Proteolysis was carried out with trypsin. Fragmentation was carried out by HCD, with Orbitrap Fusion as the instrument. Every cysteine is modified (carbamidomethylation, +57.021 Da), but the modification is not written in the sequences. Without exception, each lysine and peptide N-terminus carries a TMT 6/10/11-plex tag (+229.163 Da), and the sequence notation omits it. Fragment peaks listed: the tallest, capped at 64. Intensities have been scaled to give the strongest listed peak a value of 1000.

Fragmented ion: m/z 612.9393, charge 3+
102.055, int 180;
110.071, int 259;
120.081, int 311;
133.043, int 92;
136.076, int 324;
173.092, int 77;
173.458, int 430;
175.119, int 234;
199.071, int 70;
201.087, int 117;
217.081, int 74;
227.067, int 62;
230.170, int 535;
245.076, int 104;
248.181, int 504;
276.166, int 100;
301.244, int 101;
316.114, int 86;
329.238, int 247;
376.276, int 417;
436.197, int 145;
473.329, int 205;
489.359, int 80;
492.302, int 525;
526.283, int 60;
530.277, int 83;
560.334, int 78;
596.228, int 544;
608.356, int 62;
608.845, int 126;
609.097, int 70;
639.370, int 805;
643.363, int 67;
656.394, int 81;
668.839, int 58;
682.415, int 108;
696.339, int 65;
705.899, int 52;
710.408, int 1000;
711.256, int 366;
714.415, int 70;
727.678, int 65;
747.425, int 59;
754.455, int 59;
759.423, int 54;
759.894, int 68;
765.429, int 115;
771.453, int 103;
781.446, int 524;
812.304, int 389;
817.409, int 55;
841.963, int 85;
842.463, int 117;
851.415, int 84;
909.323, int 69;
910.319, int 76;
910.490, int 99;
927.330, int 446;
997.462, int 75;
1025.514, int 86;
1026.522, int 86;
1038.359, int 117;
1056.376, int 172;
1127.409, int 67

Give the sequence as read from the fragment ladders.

Precursor m/z 612.9393, charge 3+, neutral mass 1835.796 Da.

y ladder (C-terminus first), start = water + proton (19.018):
y1 175.119: +156.101 = R
y2 276.166: +101.047 = T
y3 436.197: +160.031 = C(+57.02)
y4 596.228: +160.031 = C(+57.02)
y5 711.256: +115.028 = D
y6 812.304: +101.048 = T
y7 927.330: +115.026 = D
y8 1056.376: +129.046 = E
y9 1127.409: +71.033 = A
Interval from the last y ion to the full peptide (MH+): 709.39 = a gap (residues unknown)

b ions, from the N-terminus, starting at a proton (1.007):
b1 329.238: +328.231 = V with the terminal +229.16
b2 492.302: +163.064 = Y
b3 639.370: +147.068 = F
b4 710.408: +71.038 = A
b5 781.446: +71.038 = A
b6 910.490: +129.044 = E
b7 1025.514: +115.024 = D

The matching peptide is VYFAAEDTDCCTR; 1835.802 Da is its calculated mass.

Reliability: secure, 99%
Assignments: 102.055 is immonium E, 120.081 is immonium F, 133.043 is immonium C(cam), 136.076 is immonium Y, 173.092 is internal AE-CO, 175.119 is y1, 199.071 is internal DT-H2O, 201.087 is internal AE, 217.081 is internal DT, 227.067 is internal ED-H2O, 230.170 is whole tag, 245.076 is internal ED, 276.166 is y2, 301.244 is a1, 316.114 is internal AED, 329.238 is b1, 436.197 is y3, 492.302 is b2, 596.228 is y4, 639.370 is b3, 682.415 is a4, 710.408 is b4, 711.256 is y5, 781.446 is b5, 812.304 is y6, 909.323 is y7-H2O, 910.319 is y7-H2O 13C, 910.490 is b6, 927.330 is y7, 1025.514 is b7, 1026.522 is b7 13C, 1038.359 is y8-H2O, 1056.376 is y8, 1127.409 is y9